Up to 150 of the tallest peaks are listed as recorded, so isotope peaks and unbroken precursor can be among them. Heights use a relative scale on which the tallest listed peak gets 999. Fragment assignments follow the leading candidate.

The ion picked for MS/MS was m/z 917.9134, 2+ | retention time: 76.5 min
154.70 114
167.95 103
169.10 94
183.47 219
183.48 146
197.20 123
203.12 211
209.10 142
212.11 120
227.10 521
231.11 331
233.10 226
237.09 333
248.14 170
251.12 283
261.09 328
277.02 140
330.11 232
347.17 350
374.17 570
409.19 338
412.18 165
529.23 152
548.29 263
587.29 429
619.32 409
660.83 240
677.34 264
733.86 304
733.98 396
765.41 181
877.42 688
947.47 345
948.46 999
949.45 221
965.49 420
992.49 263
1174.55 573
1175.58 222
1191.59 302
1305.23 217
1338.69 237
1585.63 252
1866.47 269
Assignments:
mz,ion
237.09,y2 +MS
347.17,b3 +QFA
765.41,b7
965.49,b9 +EA
1191.59,b11 +PE
677.34,b6-NH3
877.42,b8-NH3
947.47,b9-H2O
948.46,b9-NH3
1174.55,b11-NH3
587.29,b11-H2O++
660.83,b12-H2O++
248.14,a2
169.10,AP internal
209.10,HA internal
227.10,PE internal
233.10,ME-CO internal
261.09,ME internal
374.17,PEF internal
409.19,HAEA internal
548.29,PIHAE internal
619.32,PIHAEA internal
Likeliest peptide: QFAPIHAEAPEFMEMS - 90%
PTMs: none; Chemical formula: C82H119N19O25S2; Intensity explained: 63%; Bonds covered: 5 of 15; Precursor neutral mass: 1833.812 Da; Termini: one end was not made by the enzyme

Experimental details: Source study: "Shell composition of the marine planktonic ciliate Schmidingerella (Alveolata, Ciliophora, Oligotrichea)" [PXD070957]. Proteolysis: trypsin. Instrument used: Q Exactive. Fragmentation used: HCD.